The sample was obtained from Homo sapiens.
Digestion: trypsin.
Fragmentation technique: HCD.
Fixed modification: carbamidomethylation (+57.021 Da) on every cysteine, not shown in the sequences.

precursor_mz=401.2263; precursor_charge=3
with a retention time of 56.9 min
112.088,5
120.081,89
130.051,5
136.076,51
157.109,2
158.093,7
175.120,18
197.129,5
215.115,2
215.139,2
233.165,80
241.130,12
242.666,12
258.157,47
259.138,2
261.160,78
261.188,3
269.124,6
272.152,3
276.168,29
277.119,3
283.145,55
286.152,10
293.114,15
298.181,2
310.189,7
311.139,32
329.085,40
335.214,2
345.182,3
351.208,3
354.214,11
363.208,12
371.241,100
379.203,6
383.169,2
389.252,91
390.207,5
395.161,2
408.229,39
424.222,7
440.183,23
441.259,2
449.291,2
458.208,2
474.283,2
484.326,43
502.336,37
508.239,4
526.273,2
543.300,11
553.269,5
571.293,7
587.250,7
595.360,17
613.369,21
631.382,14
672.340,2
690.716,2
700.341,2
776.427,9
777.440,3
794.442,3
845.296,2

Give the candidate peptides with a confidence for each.
#1 FIFYELLTR (confident)

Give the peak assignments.
112.09: imm. R-NH3, 120.08: imm. F, 136.08: imm. Y, 157.11: y1-H2O, 158.09: y1-NH3, 175.12: y1, 197.13: internal LT-H2O, 215.14: internal LT, 233.17: a2, 242.67: y4-H2O++, 258.16: y2-H2O, 259.14: y2-NH3, 261.16: b2, 276.17: y2, 283.15: internal FY-CO, 293.11: internal YE, 311.14: internal FY, 371.24: y3-H2O, 389.25: y3, 408.23: b3, 424.22: internal IFY, 440.18: internal FYE, 484.33: y4-H2O, 502.34: y4, 543.30: a4, 553.27: internal IFYE, 571.29: b4, 613.37: y5-H2O, 631.38: y5, 672.34: a5, 700.34: b5, 776.43: y6-H2O, 794.44: y6

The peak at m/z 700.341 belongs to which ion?
For m/z 700.341, the assignment is b5: the first 5 residues (FIFYE), charge 1+.